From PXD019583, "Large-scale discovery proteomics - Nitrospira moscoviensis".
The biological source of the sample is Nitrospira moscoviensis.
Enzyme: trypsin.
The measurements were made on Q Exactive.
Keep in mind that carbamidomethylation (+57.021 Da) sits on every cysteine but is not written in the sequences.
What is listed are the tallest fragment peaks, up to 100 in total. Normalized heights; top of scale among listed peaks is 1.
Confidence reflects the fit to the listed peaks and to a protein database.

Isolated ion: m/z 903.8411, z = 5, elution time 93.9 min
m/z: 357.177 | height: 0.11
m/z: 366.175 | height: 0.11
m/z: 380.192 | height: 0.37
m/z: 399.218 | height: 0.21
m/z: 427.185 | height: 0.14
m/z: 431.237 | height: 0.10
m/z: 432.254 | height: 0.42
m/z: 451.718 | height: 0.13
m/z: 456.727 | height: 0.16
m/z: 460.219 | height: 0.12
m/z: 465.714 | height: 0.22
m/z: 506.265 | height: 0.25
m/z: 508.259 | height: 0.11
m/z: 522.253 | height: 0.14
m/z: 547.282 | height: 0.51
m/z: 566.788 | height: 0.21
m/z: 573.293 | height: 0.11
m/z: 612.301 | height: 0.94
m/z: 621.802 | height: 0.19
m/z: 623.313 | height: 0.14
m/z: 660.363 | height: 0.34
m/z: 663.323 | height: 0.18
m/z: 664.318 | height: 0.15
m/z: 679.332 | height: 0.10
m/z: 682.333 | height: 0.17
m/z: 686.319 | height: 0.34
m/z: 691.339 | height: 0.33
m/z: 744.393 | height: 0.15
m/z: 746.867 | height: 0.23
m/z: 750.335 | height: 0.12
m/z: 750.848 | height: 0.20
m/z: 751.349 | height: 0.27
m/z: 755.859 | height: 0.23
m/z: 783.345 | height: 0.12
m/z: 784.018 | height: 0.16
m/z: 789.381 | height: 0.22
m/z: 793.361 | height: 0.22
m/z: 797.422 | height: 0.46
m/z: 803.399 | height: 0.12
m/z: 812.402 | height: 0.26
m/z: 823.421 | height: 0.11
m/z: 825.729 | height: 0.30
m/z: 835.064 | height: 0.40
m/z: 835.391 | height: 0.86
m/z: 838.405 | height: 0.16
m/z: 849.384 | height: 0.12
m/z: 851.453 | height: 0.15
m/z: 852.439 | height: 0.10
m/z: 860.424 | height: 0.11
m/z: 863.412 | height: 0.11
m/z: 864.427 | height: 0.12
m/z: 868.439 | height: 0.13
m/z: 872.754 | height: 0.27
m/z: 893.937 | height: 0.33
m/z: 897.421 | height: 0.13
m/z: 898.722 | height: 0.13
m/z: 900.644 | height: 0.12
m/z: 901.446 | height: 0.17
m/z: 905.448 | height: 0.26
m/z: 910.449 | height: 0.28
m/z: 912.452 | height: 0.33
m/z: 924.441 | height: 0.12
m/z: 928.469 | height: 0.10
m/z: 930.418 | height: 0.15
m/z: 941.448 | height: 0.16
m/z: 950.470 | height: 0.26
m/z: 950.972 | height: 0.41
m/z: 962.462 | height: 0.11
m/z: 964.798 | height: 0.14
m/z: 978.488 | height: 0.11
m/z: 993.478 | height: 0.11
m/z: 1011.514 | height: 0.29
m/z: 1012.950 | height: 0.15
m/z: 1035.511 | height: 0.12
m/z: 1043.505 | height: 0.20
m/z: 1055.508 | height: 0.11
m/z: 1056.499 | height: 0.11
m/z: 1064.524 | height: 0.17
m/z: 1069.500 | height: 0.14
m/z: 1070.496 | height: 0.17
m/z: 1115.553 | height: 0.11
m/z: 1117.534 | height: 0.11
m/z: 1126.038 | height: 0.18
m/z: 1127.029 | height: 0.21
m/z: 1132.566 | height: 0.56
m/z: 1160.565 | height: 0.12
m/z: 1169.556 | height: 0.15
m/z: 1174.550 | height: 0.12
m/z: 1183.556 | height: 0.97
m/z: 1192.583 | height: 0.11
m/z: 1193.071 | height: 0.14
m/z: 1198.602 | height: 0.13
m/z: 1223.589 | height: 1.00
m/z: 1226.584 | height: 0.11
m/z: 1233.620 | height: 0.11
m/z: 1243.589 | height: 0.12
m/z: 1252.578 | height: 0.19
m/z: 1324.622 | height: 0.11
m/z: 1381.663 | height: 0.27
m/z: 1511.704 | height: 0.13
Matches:
#1 LHEHFEHLAQEEVGHSSGLIDHILYLEGTPDVDHLDAVSR: 0.99
Modifications: none; Chemical formula: C199H300N56O65; Precursor mass error: -4.4 ppm; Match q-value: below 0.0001; Protein: Bacterioferritin (bfrA, A0A0K2G9N6); Residues: 40-79; Measured neutral mass: 4514.169 Da; Residues whose order the peaks leave open: L1-E3, H4-F5, A9-Q10, V13-H15, S16-G18, P30-D31, A37-R40
Fragment annotation:
1223.589 y11
1183.556 b21++
612.301 y11++
835.391 b22+++ isotope
547.282 y5
797.422 y7
432.254 y4
950.972 y17++ isotope
835.064 b22+++
380.192 b3
660.363 y6
686.319 b11++
691.339 y13++
912.452 y8
893.937 y16++
1011.514 y9
910.449 b24+++
1381.663 y13
872.754 b23+++
751.349 b12++ isotope
950.470 y17++
812.402 y15++
506.265 y9++
755.859 y14++
793.361 b6
789.381 b21+++
465.714 b7++
399.218 y7++
1043.505 b8
750.848 b12++
621.802 b10++
1126.038 b20++
682.333 y13-H2O++
1064.524 b28+++
456.727 y8++
664.318 b5
930.418 b7
1012.950 b18++
522.253 b8++
1069.500 b19++
964.798 b25+++
897.421 b15++
1243.589 b22-NH3++
1174.550 b21-H2O++
803.399 y15-H2O++
366.175 int(IDH)
1117.534 b20-NH3++